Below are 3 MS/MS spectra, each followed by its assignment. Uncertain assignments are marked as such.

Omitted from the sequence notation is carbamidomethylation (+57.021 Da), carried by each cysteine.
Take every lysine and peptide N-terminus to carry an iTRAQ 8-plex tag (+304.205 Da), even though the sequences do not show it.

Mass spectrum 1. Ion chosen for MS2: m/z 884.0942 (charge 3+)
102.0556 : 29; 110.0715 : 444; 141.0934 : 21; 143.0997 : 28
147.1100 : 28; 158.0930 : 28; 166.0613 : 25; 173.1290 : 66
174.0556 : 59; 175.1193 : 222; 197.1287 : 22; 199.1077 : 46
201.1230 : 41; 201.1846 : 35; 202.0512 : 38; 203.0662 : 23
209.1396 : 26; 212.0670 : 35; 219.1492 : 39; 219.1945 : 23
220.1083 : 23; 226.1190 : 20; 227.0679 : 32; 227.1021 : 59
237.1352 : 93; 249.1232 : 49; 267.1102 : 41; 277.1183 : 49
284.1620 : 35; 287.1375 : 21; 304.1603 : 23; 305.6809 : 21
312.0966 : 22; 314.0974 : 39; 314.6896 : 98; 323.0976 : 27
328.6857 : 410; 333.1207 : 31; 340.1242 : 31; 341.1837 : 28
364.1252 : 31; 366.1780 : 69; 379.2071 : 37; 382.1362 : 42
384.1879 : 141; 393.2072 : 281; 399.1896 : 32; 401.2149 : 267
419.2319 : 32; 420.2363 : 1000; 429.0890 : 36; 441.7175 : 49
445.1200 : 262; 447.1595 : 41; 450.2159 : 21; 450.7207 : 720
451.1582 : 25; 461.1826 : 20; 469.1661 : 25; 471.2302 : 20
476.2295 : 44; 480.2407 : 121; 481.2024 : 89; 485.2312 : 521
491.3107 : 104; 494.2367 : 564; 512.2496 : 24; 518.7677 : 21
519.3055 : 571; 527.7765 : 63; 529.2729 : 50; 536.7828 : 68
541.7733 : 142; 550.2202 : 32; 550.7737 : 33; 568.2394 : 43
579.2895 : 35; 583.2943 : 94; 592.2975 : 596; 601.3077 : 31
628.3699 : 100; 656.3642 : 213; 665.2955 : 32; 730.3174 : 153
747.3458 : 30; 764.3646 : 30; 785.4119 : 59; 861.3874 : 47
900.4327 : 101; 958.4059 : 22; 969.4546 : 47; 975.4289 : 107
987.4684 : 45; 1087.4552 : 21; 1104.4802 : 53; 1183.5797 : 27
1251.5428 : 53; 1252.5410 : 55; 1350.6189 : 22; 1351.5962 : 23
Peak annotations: 420.2363: b1 | 450.7207: b5^2 | 592.2975: b8-18^2 | 519.3055: b2 | 494.2367: b6^2 | 485.2312: b6-18^2 | 110.0715: imm. H | 328.6857: b3^2 | 393.2072: b4^2 | 401.2149: y3 | 175.1193: y1 | 656.3642: b3 | 730.3174: y5-17 | 541.7733: b7-18^2 | 384.1879: y3-17 | 975.4289: y7 | 491.3107: a2 | 900.4327: b5 | 628.3699: a3 | 237.1352: int VH | 481.2024: int VHED | 366.1780: int VHE | 173.1290: int SL-28 | 227.1021: int PE | 785.4119: b4 | 1252.5410: y9+i | 1251.5428: y9 | 1104.4802: y8 | 529.2729: y4 | 277.1183: int FE | 441.7175: b5-18^2 | 249.1232: int FE-28 | 969.4546: b6-18 | 861.3874: y6 | 199.1077: int PE-28 | 987.4684: b6 | 382.1362: int HED | 201.1230: int SL | 447.1595: int NNW(diox) | 267.1102: int HE | 550.7737: b7^2 | 601.3077: b8^2 | 333.1207: int NW(diox) | 364.1252: int HED-18 | 747.3458: y5 | 102.0556: imm. E | 158.0930: y1-17 | 1183.5797: b8-18 | 209.1396: int VH-28 | 469.1661: int HEDS | 512.2496: y4-17 | 304.1603: y2 | 203.0662: int DS | 958.4059: y7-17 | 1350.6189: y10 | 1087.4552: y8-17 | 287.1375: y2-17 | 461.1826: int NW(diox)Q | 226.1190: int QP
Top candidate: DVHEDSLTVVFENNW(diox)QPER (prob. 0.90)

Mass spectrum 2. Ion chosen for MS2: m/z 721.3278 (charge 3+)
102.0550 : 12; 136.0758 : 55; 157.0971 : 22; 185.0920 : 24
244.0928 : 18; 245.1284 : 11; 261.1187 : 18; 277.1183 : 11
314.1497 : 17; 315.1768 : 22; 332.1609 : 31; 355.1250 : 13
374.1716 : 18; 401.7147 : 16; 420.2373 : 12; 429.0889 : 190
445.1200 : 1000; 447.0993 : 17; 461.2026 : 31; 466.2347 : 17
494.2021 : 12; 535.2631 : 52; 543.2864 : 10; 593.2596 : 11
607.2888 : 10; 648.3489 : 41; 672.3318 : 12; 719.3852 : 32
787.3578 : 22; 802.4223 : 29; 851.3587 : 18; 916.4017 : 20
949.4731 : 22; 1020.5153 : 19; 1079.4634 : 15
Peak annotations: 244.0928: y2-17 | 261.1187: y2 | 102.0550: imm. E
Top candidate: TVCVEM(ox)GDVESPFENQ selected as M+1 (prob. 0.50); TVCVEMGDVESP(ox)FENQ selected as M+1 (prob. 0.10); none of these (prob. 0.40)
Too few site-determining ions to place the modification firmly.

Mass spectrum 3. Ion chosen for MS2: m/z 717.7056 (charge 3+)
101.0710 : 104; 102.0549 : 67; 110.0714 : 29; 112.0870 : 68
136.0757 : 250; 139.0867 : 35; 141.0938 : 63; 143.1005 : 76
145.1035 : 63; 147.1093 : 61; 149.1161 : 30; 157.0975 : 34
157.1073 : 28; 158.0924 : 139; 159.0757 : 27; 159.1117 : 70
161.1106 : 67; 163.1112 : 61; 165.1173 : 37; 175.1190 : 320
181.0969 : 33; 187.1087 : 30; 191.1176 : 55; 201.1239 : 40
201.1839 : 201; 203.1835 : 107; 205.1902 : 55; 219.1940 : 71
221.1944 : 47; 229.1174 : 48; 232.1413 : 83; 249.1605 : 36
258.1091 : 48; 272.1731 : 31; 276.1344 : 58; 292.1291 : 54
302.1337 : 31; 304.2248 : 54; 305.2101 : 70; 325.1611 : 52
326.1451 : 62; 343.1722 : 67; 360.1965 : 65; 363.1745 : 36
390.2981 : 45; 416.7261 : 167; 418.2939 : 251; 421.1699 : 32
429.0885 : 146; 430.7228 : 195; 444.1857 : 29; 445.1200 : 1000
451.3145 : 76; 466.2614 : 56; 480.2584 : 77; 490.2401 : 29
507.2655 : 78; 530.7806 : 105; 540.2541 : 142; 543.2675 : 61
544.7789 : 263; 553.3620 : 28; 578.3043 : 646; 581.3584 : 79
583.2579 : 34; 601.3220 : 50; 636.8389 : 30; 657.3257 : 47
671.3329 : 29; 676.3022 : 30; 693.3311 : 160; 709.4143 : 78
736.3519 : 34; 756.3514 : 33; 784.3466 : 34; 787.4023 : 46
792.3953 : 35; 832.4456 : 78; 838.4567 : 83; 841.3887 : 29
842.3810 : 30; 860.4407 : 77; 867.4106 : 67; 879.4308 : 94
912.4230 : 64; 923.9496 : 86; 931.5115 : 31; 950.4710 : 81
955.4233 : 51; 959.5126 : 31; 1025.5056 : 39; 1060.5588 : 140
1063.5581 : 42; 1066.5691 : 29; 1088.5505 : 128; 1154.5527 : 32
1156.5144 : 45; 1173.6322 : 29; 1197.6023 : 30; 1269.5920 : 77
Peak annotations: 578.3043: y5 | 175.1190: y1 | 418.2939: b1 | 136.0757: imm. Y | 693.3311: y6 | 1060.5588: a6 | 158.0924: y1-17 | 1088.5505: b6 | 101.0710: imm. Q | 879.4308: y8 | 232.1413: y2 | 950.4710: y9 | 581.3584: b2 | 832.4456: a4 | 709.4143: b3 | 507.2655: y4 | 860.4407: b4 | 305.2101: tag ion | 112.0870: imm. R-17 | 343.1722: y3-17 | 867.4106: y15^2 | 102.0549: imm. E | 360.1965: y3 | 390.2981: a1 | 1063.5581: y10 | 792.3953: y7 | 959.5126: b5 | 931.5115: a5 | 302.1337: int SVD | 676.3022: y6-17 | 490.2401: y4-17 | 553.3620: a2 | 157.1073: y1-18
Top candidate: LYQEVEIASVDAFQGR, carrying a sodium ion in place of a proton (+21.982 Da) at an undetermined site (prob. 0.90)

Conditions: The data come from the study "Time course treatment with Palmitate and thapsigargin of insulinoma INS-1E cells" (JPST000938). The material is from Rattus rattus. The enzyme used for digestion was trypsin. Instrument: LTQ Orbitrap Velos, HCD.